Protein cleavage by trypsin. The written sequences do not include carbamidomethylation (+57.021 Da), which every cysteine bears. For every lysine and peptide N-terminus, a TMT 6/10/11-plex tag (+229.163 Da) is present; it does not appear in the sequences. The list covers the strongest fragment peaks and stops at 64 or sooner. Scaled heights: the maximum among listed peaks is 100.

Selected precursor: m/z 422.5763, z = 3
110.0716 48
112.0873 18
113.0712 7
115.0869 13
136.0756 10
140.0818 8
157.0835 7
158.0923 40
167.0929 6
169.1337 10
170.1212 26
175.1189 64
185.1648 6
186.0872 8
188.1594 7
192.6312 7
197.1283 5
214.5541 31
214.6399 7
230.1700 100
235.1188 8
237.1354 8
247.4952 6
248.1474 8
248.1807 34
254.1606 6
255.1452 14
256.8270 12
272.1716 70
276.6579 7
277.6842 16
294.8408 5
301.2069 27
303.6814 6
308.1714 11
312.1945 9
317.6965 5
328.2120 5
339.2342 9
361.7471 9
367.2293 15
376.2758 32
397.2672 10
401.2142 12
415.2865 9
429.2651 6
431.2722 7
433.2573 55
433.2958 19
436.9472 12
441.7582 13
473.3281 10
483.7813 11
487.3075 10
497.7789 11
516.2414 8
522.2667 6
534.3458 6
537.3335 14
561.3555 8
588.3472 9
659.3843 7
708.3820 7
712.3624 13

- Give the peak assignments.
  112.0873 = immonium R-17, 158.0923 = y1-17, 175.1189 = y1, 230.1700 = tag ion, 254.1606 = y2-18, 255.1452 = y2-17, 272.1716 = y2, 277.6842 = b3^2, 301.2069 = b1, 317.6965 = b4-17^2, 367.2293 = b5-17^2, 401.2142 = y3, 433.2573 = b6^2, 497.7789 = b7^2, 516.2414 = y4, 537.3335 = b3-17, 712.3624 = y6

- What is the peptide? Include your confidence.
  APRPVDEPR
Reliability: 0.99
Lower-ranked matches: -

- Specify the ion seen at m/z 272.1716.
  The ion y2 gives the peak at m/z 272.1716; it corresponds to the last 2 residues (PR), charge 1+.

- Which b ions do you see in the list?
  b1, b3, b6 and b7.